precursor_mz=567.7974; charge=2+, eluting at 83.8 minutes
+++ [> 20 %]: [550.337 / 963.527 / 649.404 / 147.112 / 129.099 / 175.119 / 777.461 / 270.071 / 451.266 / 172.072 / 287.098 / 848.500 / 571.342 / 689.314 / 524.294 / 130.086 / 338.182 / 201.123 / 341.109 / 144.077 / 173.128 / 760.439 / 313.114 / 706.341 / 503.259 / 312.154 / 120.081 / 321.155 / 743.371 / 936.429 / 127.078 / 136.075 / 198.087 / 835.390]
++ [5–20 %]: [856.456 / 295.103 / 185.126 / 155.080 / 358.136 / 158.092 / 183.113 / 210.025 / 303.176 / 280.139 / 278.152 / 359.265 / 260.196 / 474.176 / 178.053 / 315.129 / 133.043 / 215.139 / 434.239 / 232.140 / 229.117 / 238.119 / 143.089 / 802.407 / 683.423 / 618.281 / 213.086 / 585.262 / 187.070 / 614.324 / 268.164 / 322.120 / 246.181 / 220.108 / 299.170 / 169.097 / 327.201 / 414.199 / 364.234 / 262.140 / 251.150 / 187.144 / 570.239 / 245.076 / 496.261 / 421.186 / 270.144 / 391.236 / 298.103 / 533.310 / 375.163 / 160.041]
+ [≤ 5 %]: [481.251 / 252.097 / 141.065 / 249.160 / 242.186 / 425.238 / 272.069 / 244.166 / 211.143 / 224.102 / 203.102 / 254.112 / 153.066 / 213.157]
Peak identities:
y1: 175.119
y2: 338.182
y3: 451.266
y4: 550.337
y5: 649.404
y6: 777.461
y7: 848.500
y8: 963.527
b1: 172.072
b2: 287.098
b3: 358.136
b5: 585.262
y1-NH3: 158.092
y2-NH3: 321.155
y3-NH3: 434.239
y4-NH3: 533.310
y6-NH3: 760.439
b2-NH3: 270.071
b3-NH3: 341.109
a1: 144.077
int DA: 187.070
int AQV: 299.170
int DAQ: 315.129
int QVV: 327.201
int DAQV: 414.199
immonium Y: 136.075
First choice: [+43.0058]-QDAQVVLYR (fairly high, 90%)
PTMs: carbamylation on the N-terminus
Elemental formula: C49H79N15O16
Theoretical neutral mass: 1133.5829 Da
Precursor error: -2.4 ppm
Explained intensity: 47%
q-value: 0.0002
Species: Homo sapiens
Measured neutral mass: 1133.580 Da
Residues whose order the peaks leave open: none

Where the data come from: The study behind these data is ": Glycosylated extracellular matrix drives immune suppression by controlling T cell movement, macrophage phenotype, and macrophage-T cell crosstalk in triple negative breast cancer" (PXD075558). The sample was sourced from Homo sapiens. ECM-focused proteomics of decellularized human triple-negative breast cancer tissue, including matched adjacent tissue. Digest: trypsin. The instrument in this experiment was Q Exactive.